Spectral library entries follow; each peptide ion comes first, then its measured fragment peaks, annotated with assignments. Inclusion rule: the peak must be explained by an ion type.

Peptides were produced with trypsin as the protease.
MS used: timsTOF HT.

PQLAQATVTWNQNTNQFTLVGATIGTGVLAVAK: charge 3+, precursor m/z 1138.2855
388.262:8 [y4]
501.336:7 [y5]
538.298:14 [b5]
609.331:19 [b6]
620.380:7 [y14-NH3++]
657.428:24 [y7]
710.388:15 [b7]
758.479:15 [y8]
791.451:14 [b8-H2O]
809.448:46 [b8]
815.496:83 [y9]
910.499:16 [b9]
928.583:39 [y10]
1029.614:9 [y11]
1157.690:41 [y13]
1159.143:10 [y23++]
1617.948:10 [y17]
1942.953:23 [b17]
2044.009:18 [b18]
2139.083:33 [b19-H2O]
2140.051:35 [b19-NH3]
2157.096:19 [b19]
2238.131:12 [b20-H2O]
2256.137:100 [b20]
2313.170:22 [b21]
2384.197:30 [b22]
2467.229:21 [b23-H2O]
2485.265:19 [b23]
2503.333:13 [y24]
2580.326:17 [b24-H2O]
2604.389:21 [y25]
3412.822:76 [p]
Reliability: 0.99